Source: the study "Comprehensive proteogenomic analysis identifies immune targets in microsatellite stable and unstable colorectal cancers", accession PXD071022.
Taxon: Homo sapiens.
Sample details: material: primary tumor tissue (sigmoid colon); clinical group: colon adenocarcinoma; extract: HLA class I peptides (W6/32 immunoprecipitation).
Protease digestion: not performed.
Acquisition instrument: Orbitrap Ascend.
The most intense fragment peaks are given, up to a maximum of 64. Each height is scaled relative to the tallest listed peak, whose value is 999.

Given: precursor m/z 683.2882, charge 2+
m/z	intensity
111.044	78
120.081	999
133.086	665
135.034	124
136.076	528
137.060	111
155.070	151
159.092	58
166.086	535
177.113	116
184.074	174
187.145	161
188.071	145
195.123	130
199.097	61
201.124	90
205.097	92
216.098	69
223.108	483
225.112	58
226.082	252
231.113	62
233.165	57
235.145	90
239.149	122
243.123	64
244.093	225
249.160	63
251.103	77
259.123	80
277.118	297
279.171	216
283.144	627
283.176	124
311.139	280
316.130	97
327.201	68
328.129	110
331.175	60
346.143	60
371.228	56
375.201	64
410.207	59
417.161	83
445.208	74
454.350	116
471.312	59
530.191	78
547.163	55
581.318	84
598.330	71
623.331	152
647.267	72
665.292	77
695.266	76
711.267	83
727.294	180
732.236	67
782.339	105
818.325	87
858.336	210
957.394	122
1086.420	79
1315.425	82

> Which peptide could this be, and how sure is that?
  FYVDSDMVNEF, 99%

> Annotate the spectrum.
120.081 (imm F), 283.144 (a(2)), 166.086 (y(1)), 136.076 (imm Y), 277.118 (y(2)-H2O), 311.139 (b(2)), 858.336 (b(7)), 727.294 (b(6)), 957.394 (b(8)), 417.161 (VDSD internal), 346.143 (DMV internal), 410.207 (b(3))

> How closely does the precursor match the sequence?
By calculation the m/z is 683.2870, which means an error of +1.7 ppm.